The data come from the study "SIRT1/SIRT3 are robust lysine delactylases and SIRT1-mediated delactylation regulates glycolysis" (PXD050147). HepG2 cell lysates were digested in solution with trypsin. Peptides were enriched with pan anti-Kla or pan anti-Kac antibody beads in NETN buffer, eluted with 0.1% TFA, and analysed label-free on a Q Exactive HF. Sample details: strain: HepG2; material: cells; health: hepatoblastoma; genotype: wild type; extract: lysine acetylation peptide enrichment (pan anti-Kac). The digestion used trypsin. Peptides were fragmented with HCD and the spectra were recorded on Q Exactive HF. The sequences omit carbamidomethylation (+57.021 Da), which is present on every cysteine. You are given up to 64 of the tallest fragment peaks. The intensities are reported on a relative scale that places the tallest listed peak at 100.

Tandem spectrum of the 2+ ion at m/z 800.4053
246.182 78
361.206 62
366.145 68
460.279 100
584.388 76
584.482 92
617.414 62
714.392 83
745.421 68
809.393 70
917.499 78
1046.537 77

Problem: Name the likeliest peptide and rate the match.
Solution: DGPGGK[Acetyl]EATWVVDVK, 98%

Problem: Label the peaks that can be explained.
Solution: y2+ 246.182 | y3+ 361.206 | y4+ 460.279 | y6+ 745.421 | y8+ 917.499 | y9+ 1046.537 | y13++ 714.392 | b5-H2O+ 366.145

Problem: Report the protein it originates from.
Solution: Sterol carrier protein 2 (SCP2, P22307), residues 465 to 479.